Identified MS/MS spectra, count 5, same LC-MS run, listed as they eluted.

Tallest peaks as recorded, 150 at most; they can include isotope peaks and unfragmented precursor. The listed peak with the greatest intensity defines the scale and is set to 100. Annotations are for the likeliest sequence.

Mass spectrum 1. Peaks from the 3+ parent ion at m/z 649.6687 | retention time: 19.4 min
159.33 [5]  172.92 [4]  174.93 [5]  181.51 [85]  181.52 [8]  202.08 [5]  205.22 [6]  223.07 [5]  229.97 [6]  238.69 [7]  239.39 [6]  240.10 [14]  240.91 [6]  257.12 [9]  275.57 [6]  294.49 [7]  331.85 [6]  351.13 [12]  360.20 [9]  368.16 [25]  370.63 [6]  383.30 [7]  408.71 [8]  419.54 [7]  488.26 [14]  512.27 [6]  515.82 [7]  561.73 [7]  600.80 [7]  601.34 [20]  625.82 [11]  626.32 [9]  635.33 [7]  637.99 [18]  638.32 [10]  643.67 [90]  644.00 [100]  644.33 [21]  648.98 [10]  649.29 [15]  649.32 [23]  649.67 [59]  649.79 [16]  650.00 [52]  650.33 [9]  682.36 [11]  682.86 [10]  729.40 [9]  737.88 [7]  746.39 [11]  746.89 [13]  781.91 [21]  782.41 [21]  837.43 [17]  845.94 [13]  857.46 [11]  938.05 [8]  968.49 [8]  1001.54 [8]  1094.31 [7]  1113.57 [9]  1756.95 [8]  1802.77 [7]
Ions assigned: y3 +QGR 360.20; y4 +Q 488.26; y5 +L 601.34; y6 +Q 729.40; y7 +Q 857.46; y9 +QQ 1113.57; y10++ +H 625.82; y11++ +L 682.36; y12++ +Q 746.39; y13++ +A 781.91; y14++ +Q 845.94; b2 +QQ 257.12; y8-NH3 968.49; y12-NH3++ 737.88; y14-NH3++ 837.43; b2-NH3 240.10; b3-NH3 368.16; b7-H2O++ 408.71; b10-H2O++ 600.80; precursor-H2O+++ 643.67; precursor+++ 649.67; y10++ isotope 626.32; precursor-H2O+++ isotope 644.00; precursor-H2O+++ 2nd isotope 644.33; precursor+++ isotope 650.00; precursor+++ 2nd isotope 650.33; y11++ isotope 682.86; y12++ isotope 746.89; y13++ isotope 782.41
Peptide: QQQAQLHQQQQLQQGR
Estimated probability: 0.99
Molecular formula: C79H131N31O27
Monoisotopic mass: 1945.9831 Da
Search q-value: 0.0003
Species: Chlamydomonas reinhardtii
Precursor neutral mass: 1945.984 Da
Stretches of unproven order: Q14-R16

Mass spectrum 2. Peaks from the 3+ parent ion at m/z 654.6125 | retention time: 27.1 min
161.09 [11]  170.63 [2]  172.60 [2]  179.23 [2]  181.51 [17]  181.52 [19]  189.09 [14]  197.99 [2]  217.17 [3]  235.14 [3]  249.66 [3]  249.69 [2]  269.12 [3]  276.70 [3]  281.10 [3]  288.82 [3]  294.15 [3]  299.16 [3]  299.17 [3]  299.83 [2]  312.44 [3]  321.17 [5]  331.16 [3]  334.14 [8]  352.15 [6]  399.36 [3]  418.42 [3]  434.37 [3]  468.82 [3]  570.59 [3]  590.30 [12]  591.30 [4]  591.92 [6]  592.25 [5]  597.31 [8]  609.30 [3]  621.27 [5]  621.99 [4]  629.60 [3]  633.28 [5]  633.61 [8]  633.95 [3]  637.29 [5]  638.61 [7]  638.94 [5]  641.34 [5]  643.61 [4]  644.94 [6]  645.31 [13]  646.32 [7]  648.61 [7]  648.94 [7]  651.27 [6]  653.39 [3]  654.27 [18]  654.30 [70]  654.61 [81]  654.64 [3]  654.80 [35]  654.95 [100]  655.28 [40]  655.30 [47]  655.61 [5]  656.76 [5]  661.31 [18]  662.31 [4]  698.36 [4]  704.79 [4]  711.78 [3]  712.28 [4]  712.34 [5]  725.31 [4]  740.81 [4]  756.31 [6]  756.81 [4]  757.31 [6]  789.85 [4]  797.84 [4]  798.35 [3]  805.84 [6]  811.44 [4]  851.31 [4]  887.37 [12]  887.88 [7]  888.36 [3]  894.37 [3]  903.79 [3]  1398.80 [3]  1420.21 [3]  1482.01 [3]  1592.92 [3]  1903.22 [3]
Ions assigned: y6 661.31; y6++ 331.16; y11++ 656.76; y13++ +AQ 756.31; y14++ +V 805.84; y15++ +Y 887.37; y15+++ 591.92; b2 +TS 189.09; b3 +Y 352.15; b11++ 651.27; b16++ 894.37; y6-CH4SO 597.31; y6-CH4SO++ 299.16; y7-CH4SO 712.34; y12-H2O++ 711.78; y12-NH3++ 712.28; b3-H2O 334.14; a2 161.09; precursor-CH4SO+++ 633.28; precursor-H2O+++ 648.61; precursor+++ 654.61; int(VAQ) 299.17; y15+++ isotope 592.25; precursor-CH4SO+++ isotope 633.61; precursor-CH4SO+++ 2nd isotope 633.95; precursor-H2O+++ isotope 648.94; precursor+++ isotope 654.95; precursor+++ 2nd isotope 655.28; precursor+++ 3rd isotope 655.61; y6 isotope 662.31; y13++ isotope 756.81; y13++ 2nd isotope 757.31; y15++ isotope 887.88
Peptide: TSYVAQHM[Oxidation]HDDPGM[Oxidation]NAR
Estimated probability: 0.90
Molecular formula: C79H120N26O29S2
Monoisotopic mass: 1960.8156 Da
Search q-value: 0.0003
Species: Chlamydomonas reinhardtii
Precursor neutral mass: 1960.816 Da
Stretches of unproven order: T1-S2, A5-Q6, H7-D11, P12-A16

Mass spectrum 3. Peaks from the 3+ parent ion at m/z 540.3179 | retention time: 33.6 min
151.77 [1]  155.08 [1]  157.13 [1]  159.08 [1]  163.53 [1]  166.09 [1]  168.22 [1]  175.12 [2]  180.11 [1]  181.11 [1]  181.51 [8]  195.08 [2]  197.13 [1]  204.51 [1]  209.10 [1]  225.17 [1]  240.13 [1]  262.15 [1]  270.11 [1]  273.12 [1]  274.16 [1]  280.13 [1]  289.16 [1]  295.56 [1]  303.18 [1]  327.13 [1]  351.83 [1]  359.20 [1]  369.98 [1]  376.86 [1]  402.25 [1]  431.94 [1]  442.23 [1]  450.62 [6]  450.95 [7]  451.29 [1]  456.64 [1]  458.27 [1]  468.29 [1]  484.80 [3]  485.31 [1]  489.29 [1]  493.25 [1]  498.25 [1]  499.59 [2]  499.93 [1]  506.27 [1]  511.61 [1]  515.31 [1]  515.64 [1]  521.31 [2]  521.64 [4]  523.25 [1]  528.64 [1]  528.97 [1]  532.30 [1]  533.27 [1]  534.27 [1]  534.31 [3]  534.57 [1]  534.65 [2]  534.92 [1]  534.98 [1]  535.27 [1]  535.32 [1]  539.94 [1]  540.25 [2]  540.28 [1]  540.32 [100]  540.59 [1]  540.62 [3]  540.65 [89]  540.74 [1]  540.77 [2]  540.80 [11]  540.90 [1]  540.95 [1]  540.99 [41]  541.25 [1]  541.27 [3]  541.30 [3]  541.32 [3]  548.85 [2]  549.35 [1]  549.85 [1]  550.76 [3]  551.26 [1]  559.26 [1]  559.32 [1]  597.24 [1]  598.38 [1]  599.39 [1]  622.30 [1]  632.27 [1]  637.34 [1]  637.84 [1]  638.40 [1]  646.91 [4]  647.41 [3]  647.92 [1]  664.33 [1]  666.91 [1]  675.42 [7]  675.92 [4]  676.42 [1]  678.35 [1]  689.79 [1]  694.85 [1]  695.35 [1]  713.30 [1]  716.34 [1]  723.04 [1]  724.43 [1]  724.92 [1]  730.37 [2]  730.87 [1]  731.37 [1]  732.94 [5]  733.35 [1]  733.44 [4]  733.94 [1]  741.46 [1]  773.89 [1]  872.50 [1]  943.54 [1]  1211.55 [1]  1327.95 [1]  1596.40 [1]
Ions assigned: y1 +R 175.12; y2 +S 262.15; y4 +PV 458.27; y9++ 484.80; y10++ +K 548.85; y11++ +V 598.38; y12++ +P 646.91; y13++ +G 675.42; y13+++ 450.62; y14++ +D 732.94; y15+++ +P 521.31; b2 +GP 155.08; b3 +D 270.11; b4 +G 327.13; b6 +PV 523.25; y12-NH3++ 638.40; y13-NH3++ 666.91; y14-NH3++ 724.43; precursor-H2O+++ 534.31; precursor+++ 540.32; y13+++ isotope 450.95; y13+++ 2nd isotope 451.29; y9++ isotope 485.31; precursor-H2O+++ isotope 534.65; precursor-H2O+++ 2nd isotope 534.98; precursor-H2O+++ 3rd isotope 535.32; precursor+++ isotope 540.65; y10++ isotope 549.35; y10++ 2nd isotope 549.85; y12++ isotope 647.41; y12++ 2nd isotope 647.92; y13++ isotope 675.92; y13++ 2nd isotope 676.42; y14-NH3++ isotope 724.92; y14++ isotope 733.44; y14++ 2nd isotope 733.94
Peptide: GPDGPVKGALLRPVSR
Estimated probability: 0.99
Molecular formula: C71H123N23O20
Monoisotopic mass: 1617.9315 Da
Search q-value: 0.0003
Species: Chlamydomonas reinhardtii
Precursor neutral mass: 1617.932 Da
Stretches of unproven order: G8-R12, P13-V14

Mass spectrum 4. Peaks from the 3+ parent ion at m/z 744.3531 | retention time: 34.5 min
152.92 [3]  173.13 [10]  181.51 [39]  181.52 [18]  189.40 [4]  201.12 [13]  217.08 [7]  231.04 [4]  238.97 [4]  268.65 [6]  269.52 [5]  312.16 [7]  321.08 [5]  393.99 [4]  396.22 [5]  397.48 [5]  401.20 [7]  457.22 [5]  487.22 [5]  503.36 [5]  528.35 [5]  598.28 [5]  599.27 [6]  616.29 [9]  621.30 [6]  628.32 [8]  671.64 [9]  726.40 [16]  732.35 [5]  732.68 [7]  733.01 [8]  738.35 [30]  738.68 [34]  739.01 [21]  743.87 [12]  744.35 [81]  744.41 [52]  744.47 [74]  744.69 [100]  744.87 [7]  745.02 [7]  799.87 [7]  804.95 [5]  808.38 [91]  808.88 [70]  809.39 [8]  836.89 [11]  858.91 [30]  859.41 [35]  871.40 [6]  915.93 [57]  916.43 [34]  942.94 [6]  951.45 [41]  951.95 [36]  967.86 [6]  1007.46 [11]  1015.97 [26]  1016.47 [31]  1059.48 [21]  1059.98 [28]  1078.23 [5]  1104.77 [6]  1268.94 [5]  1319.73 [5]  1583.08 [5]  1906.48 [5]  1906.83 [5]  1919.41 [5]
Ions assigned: y7 628.32; y9 +EN 871.40; y12++ +RDV 621.30; y15++ +PNY 808.38; y16++ +T 858.91; y17++ +N 915.93; y18++ +A 951.45; y19++ +E 1015.97; y20++ +S 1059.48; b2 +LS 201.12; b4 +EA 401.20; b6 +NT 616.29; y15-NH3++ 799.87; y18-NH3++ 942.94; y19-NH3++ 1007.46; b3-H2O 312.16; b6-H2O 598.28; b6-NH3 599.27; a2 173.13; precursor-H2O+++ 738.35; precursor+++ 744.35; int(SE) 217.08; precursor-H2O+++ isotope 738.68; precursor-H2O+++ 2nd isotope 739.01; precursor+++ isotope 744.69; precursor+++ 2nd isotope 745.02; y15++ isotope 808.88; y15++ 2nd isotope 809.39; y16++ isotope 859.41; y17++ isotope 916.43; y18++ isotope 951.95; y19++ isotope 1016.47; y20++ isotope 1059.98
Peptide: LSEANTPNYRDVENGGPNAGR
Estimated probability: 0.90
Molecular formula: C91H143N31O35
Monoisotopic mass: 2230.0363 Da
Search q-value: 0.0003
Species: Chlamydomonas reinhardtii
Precursor neutral mass: 2230.037 Da
Stretches of unproven order: P7-Y9, R10-V12, E13-N14, G15-R21

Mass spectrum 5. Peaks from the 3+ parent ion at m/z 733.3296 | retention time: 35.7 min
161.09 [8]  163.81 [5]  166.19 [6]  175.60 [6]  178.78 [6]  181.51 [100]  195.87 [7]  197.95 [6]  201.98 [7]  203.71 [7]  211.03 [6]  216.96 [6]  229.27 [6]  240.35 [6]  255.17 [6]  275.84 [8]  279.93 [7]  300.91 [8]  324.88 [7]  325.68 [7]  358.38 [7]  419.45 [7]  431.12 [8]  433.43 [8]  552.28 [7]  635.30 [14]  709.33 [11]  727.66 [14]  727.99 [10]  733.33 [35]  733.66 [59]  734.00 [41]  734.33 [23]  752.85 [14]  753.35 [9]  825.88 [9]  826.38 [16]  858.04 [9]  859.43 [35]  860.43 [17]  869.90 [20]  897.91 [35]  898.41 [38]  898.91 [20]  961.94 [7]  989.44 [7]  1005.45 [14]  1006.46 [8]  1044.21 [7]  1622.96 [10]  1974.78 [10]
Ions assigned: y9 859.43; y13++ 635.30; y16++ +FSF 825.88; y18++ +GS 897.91; y19++ +Q 961.94; y20++ +S 1005.45; a2 161.09; precursor+++ 733.33; precursor+++ isotope 733.66; precursor+++ 2nd isotope 734.00; precursor+++ 3rd isotope 734.33; y16++ isotope 826.38; y9 isotope 860.43; y18++ isotope 898.41; y18++ 2nd isotope 898.91
Peptide: TSSQGSFSFGDTHPGSSTSAPR
Estimated probability: 0.90
Molecular formula: C91H136N28O36
Monoisotopic mass: 2196.9672 Da
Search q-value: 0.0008
Species: Chlamydomonas reinhardtii
Precursor neutral mass: 2196.967 Da
Stretches of unproven order: T1-S2, G5-S6, F7-F9, G10-H13, P14-R22

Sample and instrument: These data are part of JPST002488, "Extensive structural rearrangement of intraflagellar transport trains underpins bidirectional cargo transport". This sample is of Chlamydomonas reinhardtii origin. Deciliated cilia cross-linked in situ with 1 mM DSSO, acetone precipitated, reduced, alkylated, digested with trypsin/LysC, C18 desalted, fractionated by Superdex 30 size exclusion chromatography; Orbitrap Eclipse LC-MS with FAIMS at several compensation voltages. Conditions of this sample: strain: CC-4422 (dhc1b-3, mt+); genotype: dhc1b-3 temperature-sensitive dynein-2 heavy chain mutant; material: cilia; treatment: 34 °C for 10 hours, in situ DSSO cross-linking; medium: Tris-acetate-phosphate (TAP); extract: DSSO cross-linked peptides, size exclusion chromatography fraction; fraction: SEC B12. Digestion: trypsin. Data acquired on Orbitrap Eclipse.